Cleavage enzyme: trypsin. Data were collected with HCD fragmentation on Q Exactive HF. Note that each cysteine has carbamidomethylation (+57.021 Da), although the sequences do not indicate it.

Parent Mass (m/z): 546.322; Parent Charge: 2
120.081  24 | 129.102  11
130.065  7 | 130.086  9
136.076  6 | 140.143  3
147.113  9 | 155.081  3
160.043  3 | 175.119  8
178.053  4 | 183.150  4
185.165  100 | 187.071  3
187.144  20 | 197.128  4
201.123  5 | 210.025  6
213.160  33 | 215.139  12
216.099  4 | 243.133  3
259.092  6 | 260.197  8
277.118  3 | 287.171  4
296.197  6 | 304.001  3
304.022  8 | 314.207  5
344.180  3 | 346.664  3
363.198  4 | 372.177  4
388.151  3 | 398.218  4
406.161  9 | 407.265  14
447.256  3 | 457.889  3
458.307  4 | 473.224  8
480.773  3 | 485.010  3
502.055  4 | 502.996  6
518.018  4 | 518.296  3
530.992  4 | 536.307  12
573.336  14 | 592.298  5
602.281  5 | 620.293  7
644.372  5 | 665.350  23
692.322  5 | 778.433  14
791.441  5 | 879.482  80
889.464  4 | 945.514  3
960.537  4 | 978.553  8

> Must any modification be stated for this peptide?
No reportable modification.

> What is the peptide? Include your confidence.
1. LVTLEEFLK: 0.99

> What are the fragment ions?
120.081,imm F
129.102,y1-H2O
130.086,y1-NH3
147.113,y1
185.165,a2
187.144,internal TL-CO
197.128,internal TL-H2O
201.123,internal VT
213.160,b2
215.139,internal TL
243.133,internal LE
259.092,internal EE
260.197,y2
277.118,internal EF
296.197,b3-H2O
314.207,b3
344.180,internal TLE
372.177,internal LEE
388.151,internal EEF-H2O
406.161,internal EEF
407.265,y3
473.224,internal TLEE
480.773,y8-H2O++
518.296,y4-H2O
536.307,y4
665.350,y5
778.433,y6
879.482,y7
960.537,y8-H2O
978.553,y8

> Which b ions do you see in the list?
b2 and b3.

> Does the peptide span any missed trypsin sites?
Count: 0.